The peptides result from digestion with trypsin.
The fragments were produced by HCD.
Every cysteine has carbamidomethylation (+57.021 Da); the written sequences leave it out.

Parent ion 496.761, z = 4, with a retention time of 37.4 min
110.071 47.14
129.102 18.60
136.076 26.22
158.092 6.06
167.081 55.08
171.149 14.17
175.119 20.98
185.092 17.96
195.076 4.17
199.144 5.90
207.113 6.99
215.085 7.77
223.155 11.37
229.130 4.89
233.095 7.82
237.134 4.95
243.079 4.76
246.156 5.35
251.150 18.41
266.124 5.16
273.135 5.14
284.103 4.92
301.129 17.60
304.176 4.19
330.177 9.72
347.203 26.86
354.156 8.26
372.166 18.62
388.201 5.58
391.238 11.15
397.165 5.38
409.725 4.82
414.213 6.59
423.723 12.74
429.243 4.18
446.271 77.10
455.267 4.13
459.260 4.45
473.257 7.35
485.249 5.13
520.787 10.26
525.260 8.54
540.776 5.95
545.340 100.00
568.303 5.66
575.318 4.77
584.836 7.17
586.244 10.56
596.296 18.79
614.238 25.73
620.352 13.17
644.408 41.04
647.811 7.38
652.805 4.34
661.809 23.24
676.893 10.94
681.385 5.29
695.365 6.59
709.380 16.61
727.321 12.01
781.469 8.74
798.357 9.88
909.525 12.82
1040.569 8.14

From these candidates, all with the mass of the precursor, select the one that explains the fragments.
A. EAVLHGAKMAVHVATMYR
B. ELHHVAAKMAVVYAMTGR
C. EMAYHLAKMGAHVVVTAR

EMAYHLAKMGAHVVVTAR, listed as C.

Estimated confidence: 99%
Peak assignments: 545.340 [y5] | 446.271 [y4] | 110.071 [immonium H] | 644.408 [y6] | 347.203 [y3] | 136.076 [immonium Y] | 614.238 [b5-H2O] | 661.809 [b12-H2O^2] | 175.119 [y1] | 372.166 [internal AYH] | 251.150 [internal HL] | 301.129 [internal YH] | 171.149 [internal VV-CO] | 620.352 [y12^2] | 909.525 [y9] | 727.321 [b6-H2O] | 223.155 [internal HL-CO] | 391.238 [y7^2] | 676.893 [y13^2] | 520.787 [y10^2] | 798.357 [b7-H2O] | 330.177 [y3-NH3] | 781.469 [y7] | 1040.569 [y10] | 233.095 [a2] | 584.836 [y11^2] | 414.213 [internal YHL] | 158.092 [y1-NH3] | 199.144 [internal VV] | 388.201 [internal AKMG] | 397.165 [internal MGAH] | 246.156 [y2] | 266.124 [internal GAH] | 273.135 [internal YH-CO] | 485.249 [internal AYHL] | 237.134 [internal HV] | 229.130 [y2-NH3] | 575.318 [y16^3] | 243.079 [b2-H2O] | 429.243 [y4-NH3] | 455.267 [y9^2]